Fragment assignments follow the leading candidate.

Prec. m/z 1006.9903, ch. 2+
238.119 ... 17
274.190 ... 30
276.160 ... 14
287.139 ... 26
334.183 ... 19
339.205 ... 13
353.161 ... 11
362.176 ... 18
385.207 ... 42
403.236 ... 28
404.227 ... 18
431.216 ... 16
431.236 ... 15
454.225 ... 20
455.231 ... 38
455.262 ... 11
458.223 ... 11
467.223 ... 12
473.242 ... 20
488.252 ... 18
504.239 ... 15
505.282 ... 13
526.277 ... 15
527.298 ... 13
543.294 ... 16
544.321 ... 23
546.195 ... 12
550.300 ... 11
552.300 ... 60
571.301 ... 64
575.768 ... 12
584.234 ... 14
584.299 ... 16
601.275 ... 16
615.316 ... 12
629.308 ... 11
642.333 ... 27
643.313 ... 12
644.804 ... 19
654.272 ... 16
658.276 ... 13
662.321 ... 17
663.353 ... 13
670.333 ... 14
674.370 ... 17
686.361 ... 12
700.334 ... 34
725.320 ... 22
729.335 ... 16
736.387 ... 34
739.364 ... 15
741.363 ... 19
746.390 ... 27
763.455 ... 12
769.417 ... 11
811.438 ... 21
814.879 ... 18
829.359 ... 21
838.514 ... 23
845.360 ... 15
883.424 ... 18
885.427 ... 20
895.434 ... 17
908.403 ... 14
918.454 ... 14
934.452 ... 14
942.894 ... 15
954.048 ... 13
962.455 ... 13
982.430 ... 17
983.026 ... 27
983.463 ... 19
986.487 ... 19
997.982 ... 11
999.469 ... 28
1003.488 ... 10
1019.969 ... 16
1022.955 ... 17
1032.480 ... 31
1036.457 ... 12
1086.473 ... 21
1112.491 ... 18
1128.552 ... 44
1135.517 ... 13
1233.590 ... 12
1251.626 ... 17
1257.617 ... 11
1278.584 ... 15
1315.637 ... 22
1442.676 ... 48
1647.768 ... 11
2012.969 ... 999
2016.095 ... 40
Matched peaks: 274.190: y2, 385.207: b4, 403.236: y3, 454.225: b5-H2O, 550.300: y4, 571.301: b6, 736.387: y5, 739.364: b8-H2O, 814.879: y14 2+, 885.427: b9, 997.982: precursor-H2O 2+, 1128.552: y9, 1442.676: y12, 2012.969: precursor
Shortlist:
* IGVDSVEGQGSTFWFEVR - strong
Modifications: none
Formula: C91H133N23O29
Calculated mass: 2011.9640 Da
Explained intensity: 50%
Cleavages seen: 7 of 17
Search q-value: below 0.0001
Protein: histidine kinase (CCNA_02587, A0A0H3CAX2)
Position in protein: 440-457
Measured neutral mass: 2011.966 Da
Stretches of unproven order: I1-D4, S5-V6, E7-Q9, G10-F13, V17-R18

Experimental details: Sample from Caulobacter vibrioides NA1000. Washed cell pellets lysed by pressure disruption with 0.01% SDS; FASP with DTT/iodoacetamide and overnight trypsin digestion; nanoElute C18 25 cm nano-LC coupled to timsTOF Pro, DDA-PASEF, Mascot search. Conditions of this sample: strain: NA1000; material: whole cells. Proteolysis: trypsin. Data acquired on timsTOF Pro.